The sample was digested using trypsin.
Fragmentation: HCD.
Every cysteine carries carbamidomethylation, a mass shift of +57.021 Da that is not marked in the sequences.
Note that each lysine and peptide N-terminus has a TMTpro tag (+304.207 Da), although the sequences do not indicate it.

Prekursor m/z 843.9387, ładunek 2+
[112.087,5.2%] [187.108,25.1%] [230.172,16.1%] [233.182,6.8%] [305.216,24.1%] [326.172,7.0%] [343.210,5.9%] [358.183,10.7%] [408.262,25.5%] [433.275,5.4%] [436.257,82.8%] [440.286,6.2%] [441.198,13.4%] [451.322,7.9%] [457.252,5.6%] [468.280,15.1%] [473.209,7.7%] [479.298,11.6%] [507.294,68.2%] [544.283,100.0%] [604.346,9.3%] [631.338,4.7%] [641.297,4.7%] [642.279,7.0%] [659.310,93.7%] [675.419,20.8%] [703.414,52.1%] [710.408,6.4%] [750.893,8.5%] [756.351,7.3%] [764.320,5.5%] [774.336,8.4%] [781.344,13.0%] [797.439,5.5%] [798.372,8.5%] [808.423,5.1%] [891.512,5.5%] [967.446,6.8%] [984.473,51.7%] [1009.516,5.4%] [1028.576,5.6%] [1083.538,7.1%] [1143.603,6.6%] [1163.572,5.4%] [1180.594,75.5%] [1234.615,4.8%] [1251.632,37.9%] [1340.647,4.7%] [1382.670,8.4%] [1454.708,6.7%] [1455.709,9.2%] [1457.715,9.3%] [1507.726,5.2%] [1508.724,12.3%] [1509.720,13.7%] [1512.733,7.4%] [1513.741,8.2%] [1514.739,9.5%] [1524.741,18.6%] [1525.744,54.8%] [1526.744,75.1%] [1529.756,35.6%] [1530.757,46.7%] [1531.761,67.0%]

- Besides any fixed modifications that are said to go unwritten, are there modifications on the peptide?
  No.

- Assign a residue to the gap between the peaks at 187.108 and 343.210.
  Here the gap is 156.102, a match for arginine (R) with its residue mass of 156.101.

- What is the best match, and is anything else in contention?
  MAPVPLDDSNRPA - good

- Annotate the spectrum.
  y2 at 187.108 | y3 at 343.210 | y4 at 457.252 | y5 at 544.283 | y6 at 659.310 | y7 at 774.336 | y9 at 984.473 | y10 at 1083.538 | y11 at 1180.594 | y12 at 1251.632 | b1 at 436.257 | b2 at 507.294 | b3 at 604.346 | b4 at 703.414 | b7 at 1028.576 | b8 at 1143.603 | b11²⁺ at 750.893 | y6-H2O at 641.297 | y6-NH3 at 642.279 | y9-NH3 at 967.446 | y11-NH3 at 1163.572 | y12-NH3 at 1234.615 | a1 at 408.262 | a2 at 479.298 | a4 at 675.419 | internal-PLD at 326.172 | internal-SNR at 358.183 | internal-PLDD at 441.198 | internal-DSNR at 473.209 | immonium R-NH3 at 112.087 | intact tag at 305.216

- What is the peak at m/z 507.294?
  m/z 507.294 represents b2, namely the first 2 residues (MA), charge 1+.

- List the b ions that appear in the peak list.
  b1, b2, b3, b4, b7, b8 and b11.

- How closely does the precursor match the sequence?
  The error is -6.1 ppm relative to the theoretical m/z of 843.9438.